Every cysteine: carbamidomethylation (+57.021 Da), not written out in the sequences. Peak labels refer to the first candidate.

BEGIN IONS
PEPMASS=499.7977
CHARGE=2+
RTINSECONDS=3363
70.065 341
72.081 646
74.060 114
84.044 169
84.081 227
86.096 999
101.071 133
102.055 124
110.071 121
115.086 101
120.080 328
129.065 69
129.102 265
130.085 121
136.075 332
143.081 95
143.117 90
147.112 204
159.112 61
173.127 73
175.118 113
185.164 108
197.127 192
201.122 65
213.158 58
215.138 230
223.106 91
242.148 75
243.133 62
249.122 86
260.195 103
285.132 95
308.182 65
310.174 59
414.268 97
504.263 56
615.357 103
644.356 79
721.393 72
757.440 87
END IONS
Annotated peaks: {"70.065": "imm. P", "72.081": "imm. V", "74.060": "imm. T", "84.044": "imm. E-H2O", "84.081": "imm. K-NH3", "86.096": "imm. L/I", "102.055": "imm. E", "115.086": "a2", "129.102": "y1-H2O", "130.085": "y1-NH3", "143.081": "b2", "147.112": "y1", "185.164": "int VI-CO", "213.158": "int VI", "215.138": "int IE-CO", "242.148": "b3", "243.133": "int IE", "414.268": "y4", "644.356": "y6", "757.440": "y7"}
Ranking:
- AAVIETPLGK	99%
PTMs: none
Molecular formula: C45H79N11O14
Mass error: +0.1 ppm
Matched intensity: 65%
Bond coverage: 5 of 9
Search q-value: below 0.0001
Source protein: Niban apoptosis regulator 1a (niban1a, A0A671URX7)
Residues: 639-648
Organism: Sparus aurata
Precursor neutral mass: 997.581 Da
Order taken from the database: E5-T6, P7-G9

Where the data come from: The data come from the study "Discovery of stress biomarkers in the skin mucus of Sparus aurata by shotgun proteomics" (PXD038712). Sampled organism(s): Sparus aurata. The sample: material: skin mucus; treatment: hypoxia. Enzyme used for proteolysis: trypsin. Data were collected on Q Exactive.